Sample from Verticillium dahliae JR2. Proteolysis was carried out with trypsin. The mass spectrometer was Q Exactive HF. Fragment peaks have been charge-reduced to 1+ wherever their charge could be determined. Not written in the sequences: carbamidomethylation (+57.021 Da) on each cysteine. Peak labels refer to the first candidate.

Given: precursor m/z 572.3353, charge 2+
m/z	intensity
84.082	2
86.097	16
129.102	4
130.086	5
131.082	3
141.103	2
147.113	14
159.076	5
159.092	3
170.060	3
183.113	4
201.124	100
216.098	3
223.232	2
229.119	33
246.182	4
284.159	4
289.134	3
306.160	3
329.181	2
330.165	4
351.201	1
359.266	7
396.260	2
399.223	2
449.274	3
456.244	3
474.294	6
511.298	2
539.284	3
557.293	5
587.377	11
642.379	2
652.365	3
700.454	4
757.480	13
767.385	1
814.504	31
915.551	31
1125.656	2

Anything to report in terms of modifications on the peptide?
No, none.

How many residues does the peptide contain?
Residue count: 11.

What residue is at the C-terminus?
K, that is, lysine.

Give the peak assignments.
Imm-K-NH3 at 84.082, Imm-L/I at 86.097, y1-H2O+ at 129.102, y1-NH3+ at 130.086, int(TG-CO) at 131.082, y1+ at 147.113, int(TG) at 159.076, a2+ at 201.124, int(TGG) at 216.098, b2+ at 229.119, y2+ at 246.182, int(LTGG) at 329.181, b3+ at 330.165, y3+ at 359.266, int(GLLD) at 399.223, y9-H2O++ at 449.274, y4+ at 474.294, b6-H2O+ at 539.284, b6+ at 557.293, y5+ at 587.377, b7-H2O+ at 652.365, y7+ at 757.480, y8+ at 814.504, y9+ at 915.551

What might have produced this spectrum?
1. DLTGGLLDLVK, high, 99%

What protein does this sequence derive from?
Nap family protein (BJF96_g1478, A0A2J8F2Q3), residues 146 to 156.

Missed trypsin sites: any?
It has none.

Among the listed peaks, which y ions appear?
y1, y2, y3, y4, y5, y7, y8 and y9.